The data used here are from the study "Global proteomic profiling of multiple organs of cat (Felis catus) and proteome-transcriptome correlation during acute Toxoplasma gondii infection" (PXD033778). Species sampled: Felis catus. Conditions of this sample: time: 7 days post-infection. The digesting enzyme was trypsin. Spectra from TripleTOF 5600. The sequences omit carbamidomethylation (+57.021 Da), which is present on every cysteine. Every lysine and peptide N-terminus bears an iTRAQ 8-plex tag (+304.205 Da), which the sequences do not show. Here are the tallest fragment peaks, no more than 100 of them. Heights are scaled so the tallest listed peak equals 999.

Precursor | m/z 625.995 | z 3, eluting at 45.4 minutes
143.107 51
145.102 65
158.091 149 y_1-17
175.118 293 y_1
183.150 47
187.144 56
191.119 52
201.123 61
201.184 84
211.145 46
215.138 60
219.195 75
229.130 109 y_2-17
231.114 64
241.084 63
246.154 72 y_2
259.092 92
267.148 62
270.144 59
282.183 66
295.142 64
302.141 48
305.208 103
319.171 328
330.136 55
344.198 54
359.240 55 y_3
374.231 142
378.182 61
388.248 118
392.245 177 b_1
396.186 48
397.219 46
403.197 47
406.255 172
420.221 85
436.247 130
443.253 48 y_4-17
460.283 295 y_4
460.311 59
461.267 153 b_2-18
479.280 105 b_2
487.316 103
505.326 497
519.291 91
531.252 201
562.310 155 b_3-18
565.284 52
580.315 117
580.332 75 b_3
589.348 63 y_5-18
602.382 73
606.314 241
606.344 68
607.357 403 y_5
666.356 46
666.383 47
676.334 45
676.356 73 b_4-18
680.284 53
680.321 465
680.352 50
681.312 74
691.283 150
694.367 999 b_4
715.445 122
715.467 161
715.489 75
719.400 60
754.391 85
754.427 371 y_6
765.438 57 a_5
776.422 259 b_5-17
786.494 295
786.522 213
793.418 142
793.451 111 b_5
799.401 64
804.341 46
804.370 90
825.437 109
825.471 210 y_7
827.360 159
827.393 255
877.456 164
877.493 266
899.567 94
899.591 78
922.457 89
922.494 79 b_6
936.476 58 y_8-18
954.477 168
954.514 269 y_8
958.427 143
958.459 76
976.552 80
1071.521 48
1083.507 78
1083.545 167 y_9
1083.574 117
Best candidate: SSTNVEEAFFTLAR
Certainty: confident
Other candidates: -
Chemical formula: C76[13C]7H130N21[15N]O27 | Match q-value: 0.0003 | From protein: small monomeric GTPase (RAB8A, A0ABI7YTK1) | Position in protein: 181-194
Probably mixed in: MEDFMLLCPDGSR (3+), giving y_3 = 319.171 | y_5 = 531.252 | b_3 = 680.321 | y_6 = 691.283 | y_7 = 804.370 | b_4 = 827.393 | b_5 = 958.427 | b_6 = 1071.521